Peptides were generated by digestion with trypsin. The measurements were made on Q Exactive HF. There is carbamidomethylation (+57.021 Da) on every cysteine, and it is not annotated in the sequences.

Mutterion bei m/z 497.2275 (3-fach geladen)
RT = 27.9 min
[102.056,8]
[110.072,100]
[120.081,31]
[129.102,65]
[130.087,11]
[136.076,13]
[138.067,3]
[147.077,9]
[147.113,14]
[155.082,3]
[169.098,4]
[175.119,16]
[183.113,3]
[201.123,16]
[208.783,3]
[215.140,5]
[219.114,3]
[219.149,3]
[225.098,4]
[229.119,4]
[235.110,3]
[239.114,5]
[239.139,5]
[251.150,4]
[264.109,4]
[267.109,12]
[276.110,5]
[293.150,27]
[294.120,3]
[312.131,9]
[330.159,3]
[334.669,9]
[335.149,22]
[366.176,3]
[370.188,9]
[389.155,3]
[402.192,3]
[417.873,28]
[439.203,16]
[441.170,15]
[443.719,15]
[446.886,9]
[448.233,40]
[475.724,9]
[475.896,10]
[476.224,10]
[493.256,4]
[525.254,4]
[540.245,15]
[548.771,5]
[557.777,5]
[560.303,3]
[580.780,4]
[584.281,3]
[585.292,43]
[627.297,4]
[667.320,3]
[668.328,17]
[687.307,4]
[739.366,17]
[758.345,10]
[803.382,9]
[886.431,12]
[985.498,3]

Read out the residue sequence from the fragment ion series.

Neutral mass 1488.661 Da (precursor m/z 497.2275, 3+).

Here is the y series, read from the C-terminus and starting from water plus a proton (19.018):
y1 175.119: +156.101 = R
y2 335.149: +160.030 = C(+57.02)
y3 448.233: +113.084 = L/I
y4 585.292: +137.059 = H
How far from the last y ion to MH+? 904.38 = a gap (residues unknown)

b ions read from the N-terminal end; the starting point is a proton (1.007):
b 312.131: +311.124 = a gap (residues unknown)
b 441.170: +129.039 = E
b 540.245: +99.075 = V
b 687.307: +147.062 = F
b 758.345: +71.038 = A

Given the precursor mass, the b ion at 758.345 and the y ion at 585.292 break bonds that are 147.04 apart: M(+15.99)

Partial sequence: [311.124 Da]EVFAM(ox)HLCR. I and L are not distinguished.

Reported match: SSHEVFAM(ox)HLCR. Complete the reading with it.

Gap 311.124 -> SSH (311.123)
Calculated mass 1488.660 Da; observed 1488.661 Da.

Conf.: 0.99
Matched peaks: 175.119: y1+ | 335.149: y2+ | 448.233: y3+ | 585.292: y4+ | 293.150: y4++ | 402.192: y6++ | 475.724: y7++ | 525.254: y8++ | 439.203: y10+++ | 312.131: b3+ | 441.170: b4+ | 540.245: b5+ | 687.307: b6+ | 758.345: b7+ | 668.328: y5-CH4SO+ | 739.366: y6-CH4SO+ | 370.188: y6-CH4SO++ | 886.431: y7-CH4SO+ | 443.719: y7-CH4SO++ | 985.498: y8-CH4SO+ | 493.256: y8-CH4SO++ | 294.120: b3-H2O+ | 147.077: a2+ | 475.896: p-CH4SO+++ | 201.123: internal EV-CO | 219.114: internal FA | 225.098: internal SH | 229.119: internal EV | 239.114: internal HE-CO | 251.150: internal HL | 267.109: internal HE | 366.176: internal HEV | 102.056: Imm-E | 110.072: Imm-H | 120.081: Imm-F | 476.224: y7++ iso1